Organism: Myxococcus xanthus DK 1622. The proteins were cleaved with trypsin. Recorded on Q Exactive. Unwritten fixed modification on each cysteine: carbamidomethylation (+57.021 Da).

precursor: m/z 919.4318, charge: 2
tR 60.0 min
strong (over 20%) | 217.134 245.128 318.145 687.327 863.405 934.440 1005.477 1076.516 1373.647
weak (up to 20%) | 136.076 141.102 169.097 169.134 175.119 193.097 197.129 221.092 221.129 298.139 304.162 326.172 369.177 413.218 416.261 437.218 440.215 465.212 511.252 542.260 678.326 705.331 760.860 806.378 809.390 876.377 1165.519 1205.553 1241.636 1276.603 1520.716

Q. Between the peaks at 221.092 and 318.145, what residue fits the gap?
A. A difference of 97.053 is observed; it matches proline (P), residue mass 97.053.

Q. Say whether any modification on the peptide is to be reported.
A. None.

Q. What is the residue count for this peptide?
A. Length: 18 residues.

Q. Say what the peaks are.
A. y1 +R at 175.119, y4 +GAL at 416.261, y6 +CE at 705.331, y7 +T at 806.378, y8 +G at 863.405, y9 +A at 934.440, y10 +A at 1005.477, y11 +A at 1076.516, y12 +E at 1205.553, y13 +A at 1276.603, y14 +P at 1373.647, y14^2 at 687.327, y15 +F at 1520.716, y15^2 at 760.860, y16^2 +P at 809.390, b2 +GY at 221.092, b3 +P at 318.145, b4 +F at 465.212, y14-H2O^2 at 678.326, a2 at 193.097, a4 at 437.218, internal PA-CO at 141.102, internal PA at 169.097, internal PF-CO at 217.134, internal PF at 245.128, internal PAE at 298.139, internal PAEA at 369.177, internal PFPA at 413.218, internal PAEAA at 440.215, internal PAEAAA at 511.252, internal PFPAE at 542.260, immonium Y at 136.076

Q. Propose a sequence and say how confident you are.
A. GYPFPAEAAAGTCEGALR
Conf.: 99%

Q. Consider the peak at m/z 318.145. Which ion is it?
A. At m/z 318.145 the ion is b3, which denotes the first 3 residues (GYP), charge 1+.

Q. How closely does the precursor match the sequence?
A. The calculated value is m/z 919.4305, and the resulting error is +1.4 ppm.